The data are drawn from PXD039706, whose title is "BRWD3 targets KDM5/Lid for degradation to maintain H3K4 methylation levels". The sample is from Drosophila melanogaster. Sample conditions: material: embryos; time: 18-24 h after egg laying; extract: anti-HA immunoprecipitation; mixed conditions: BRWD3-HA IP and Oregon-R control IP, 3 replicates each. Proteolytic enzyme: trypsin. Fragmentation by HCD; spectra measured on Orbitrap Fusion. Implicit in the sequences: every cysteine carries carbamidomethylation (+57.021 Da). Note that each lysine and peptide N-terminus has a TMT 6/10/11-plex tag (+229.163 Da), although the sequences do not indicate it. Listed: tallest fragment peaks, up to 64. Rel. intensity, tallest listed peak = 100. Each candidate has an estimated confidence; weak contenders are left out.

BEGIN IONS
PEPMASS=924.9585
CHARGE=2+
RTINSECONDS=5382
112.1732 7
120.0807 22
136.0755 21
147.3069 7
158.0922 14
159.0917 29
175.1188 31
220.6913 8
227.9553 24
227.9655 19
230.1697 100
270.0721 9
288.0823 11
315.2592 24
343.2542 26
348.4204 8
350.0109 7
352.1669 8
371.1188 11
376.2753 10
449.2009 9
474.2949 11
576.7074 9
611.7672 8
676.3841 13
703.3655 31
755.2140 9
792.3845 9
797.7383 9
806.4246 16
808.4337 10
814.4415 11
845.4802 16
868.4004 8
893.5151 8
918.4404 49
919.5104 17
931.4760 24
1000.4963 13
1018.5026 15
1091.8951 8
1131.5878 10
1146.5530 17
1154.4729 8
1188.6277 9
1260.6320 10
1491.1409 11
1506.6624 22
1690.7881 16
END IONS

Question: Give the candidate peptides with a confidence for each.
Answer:
* IMNDIDSIENNWR 99%

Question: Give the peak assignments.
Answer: 230.1697 is intact tag | 918.4404 is y7+ | 175.1188 is y1+ | 703.3655 is b4+ | 159.0917 is imm W | 343.2542 is b1+ | 315.2592 is a1+ | 931.4760 is b6+ | 1506.6624 is y12+ | 1146.5530 is y9+ | 1018.5026 is b7+ | 158.0922 is y1-NH3+ | 1000.4963 is b7-H2O+ | 474.2949 is b2+ | 1131.5878 is b8+ | 1260.6320 is b9+

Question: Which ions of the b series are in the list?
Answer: b1, b2, b4, b6, b7, b8 and b9.